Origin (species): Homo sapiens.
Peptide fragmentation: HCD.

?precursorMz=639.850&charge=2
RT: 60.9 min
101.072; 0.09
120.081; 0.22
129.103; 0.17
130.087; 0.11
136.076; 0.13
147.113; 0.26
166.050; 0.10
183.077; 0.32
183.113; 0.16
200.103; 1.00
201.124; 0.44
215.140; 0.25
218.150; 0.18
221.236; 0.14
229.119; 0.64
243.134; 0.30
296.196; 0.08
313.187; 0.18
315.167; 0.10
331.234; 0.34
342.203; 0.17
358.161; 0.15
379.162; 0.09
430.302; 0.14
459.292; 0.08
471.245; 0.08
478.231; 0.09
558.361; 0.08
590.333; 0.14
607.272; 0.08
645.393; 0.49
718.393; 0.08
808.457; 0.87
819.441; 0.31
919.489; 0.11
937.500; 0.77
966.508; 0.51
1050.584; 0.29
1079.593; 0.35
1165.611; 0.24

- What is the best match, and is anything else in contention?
  LDIEYSQVLAK (confidence 0.99)

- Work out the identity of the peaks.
  147.113 (y1), 218.150 (y2), 331.234 (y3), 430.302 (y4), 558.361 (y5), 645.393 (y6), 808.457 (y7), 937.500 (y8), 1050.584 (y9), 1165.611 (y10), 229.119 (b2), 342.203 (b3), 471.245 (b4), 129.103 (y1-18), 130.087 (y1-17), 919.489 (y8-18), 201.124 (a2), 215.140 (internal IE-28), 243.134 (internal IE), 315.167 (internal SQV), 358.161 (internal DIE), 379.162 (internal YSQ), 478.231 (internal YSQV), 101.072 (immonium Q), 136.076 (immonium Y)

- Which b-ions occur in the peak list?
  b2, b3 and b4.

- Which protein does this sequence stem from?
  Ferrochelatase, mitochondrial (FECH, P22830), residues 348 to 358.

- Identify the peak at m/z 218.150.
  The ion y2 accounts for m/z 218.150: the last 2 residues (AK), charge 1+.

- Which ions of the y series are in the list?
  y1, y2, y3, y4, y5, y6, y7, y8, y9 and y10.